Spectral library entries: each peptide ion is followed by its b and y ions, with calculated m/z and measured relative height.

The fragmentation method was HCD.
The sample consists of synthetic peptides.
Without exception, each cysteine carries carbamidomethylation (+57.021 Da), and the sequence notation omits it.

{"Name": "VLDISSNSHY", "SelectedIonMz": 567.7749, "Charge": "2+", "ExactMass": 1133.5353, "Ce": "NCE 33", "mz_values": [182.081, 213.160, 319.140, 328.187, 404.185, 406.172, 441.271, 520.215, 528.303, 607.247, 694.279, 807.363, 922.390, 1035.474], "intensity_values": [28, 436, 389, 677, 13, 169, 11, 95, 8, 251, 822, 340, 999, 169], "ann": ["y1", "b2", "y2", "b3", "y7++", "y3", "b4", "y4", "b5", "y5", "y6", "y7", "y8", "y9"]}

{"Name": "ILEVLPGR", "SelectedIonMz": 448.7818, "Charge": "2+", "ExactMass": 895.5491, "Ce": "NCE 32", "mz_values": [175.119, 221.642, 227.175, 232.140, 329.193, 356.218, 442.277, 455.286, 541.346, 670.388, 783.472], "intensity_values": [42, 7, 235, 12, 270, 82, 204, 19, 391, 999, 231], "ann": ["y1", "y4++", "b2", "y2", "y3", "b3", "y4", "b4", "y5", "y6", "y7"]}

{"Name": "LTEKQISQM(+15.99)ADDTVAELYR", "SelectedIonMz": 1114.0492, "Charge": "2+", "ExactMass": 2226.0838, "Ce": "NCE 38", "mz_values": [175.119, 215.139, 338.182, 344.182, 451.266, 472.277, 580.309, 600.335, 651.346, 713.419, 750.414, 851.462, 966.489, 1081.516, 1152.553, 1514.679], "intensity_values": [450, 184, 176, 88, 370, 203, 165, 758, 299, 140, 234, 999, 747, 256, 438, 104], "ann": ["y1", "b2", "y2", "b3", "y3", "b4", "y4", "b5", "y5", "b6", "y6", "y7", "y8", "y9", "y10", "y13"]}